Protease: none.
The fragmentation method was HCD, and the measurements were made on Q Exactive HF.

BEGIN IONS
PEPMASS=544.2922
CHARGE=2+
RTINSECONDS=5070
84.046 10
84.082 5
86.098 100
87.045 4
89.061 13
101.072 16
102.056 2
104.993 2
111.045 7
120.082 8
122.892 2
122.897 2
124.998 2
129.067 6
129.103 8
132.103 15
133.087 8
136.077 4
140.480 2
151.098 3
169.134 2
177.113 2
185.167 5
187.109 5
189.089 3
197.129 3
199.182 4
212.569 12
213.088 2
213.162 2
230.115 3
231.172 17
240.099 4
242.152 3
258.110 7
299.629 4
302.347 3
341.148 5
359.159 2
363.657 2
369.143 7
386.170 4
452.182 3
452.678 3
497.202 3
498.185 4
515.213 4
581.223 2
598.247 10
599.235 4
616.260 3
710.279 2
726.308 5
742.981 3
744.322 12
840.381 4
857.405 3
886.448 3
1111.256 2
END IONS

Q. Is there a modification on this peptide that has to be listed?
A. None.

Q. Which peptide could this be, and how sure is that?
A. QEQETQIVL (0.99)

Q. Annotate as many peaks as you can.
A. 132.103 y1 | 231.172 y2 | 258.110 b2 | 386.170 b3 | 515.213 b4 | 616.260 b5 | 744.322 b6 | 857.405 b7 | 213.162 y2-H2O | 240.099 b2-H2O | 369.143 b3-NH3 | 497.202 b4-H2O | 498.185 b4-NH3 | 598.247 b5-H2O | 599.235 b5-NH3 | 726.308 b6-H2O | 840.381 b7-NH3 | 101.072 a1 | 230.115 a2 | 242.152 int. QI | 341.148 int. QET-H2O | 359.159 int. QET | 84.046 E-H2O immonium | 86.098 L/I immonium | 102.056 E immonium

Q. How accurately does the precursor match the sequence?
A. Expected m/z 544.2851; deviation +13.0 ppm.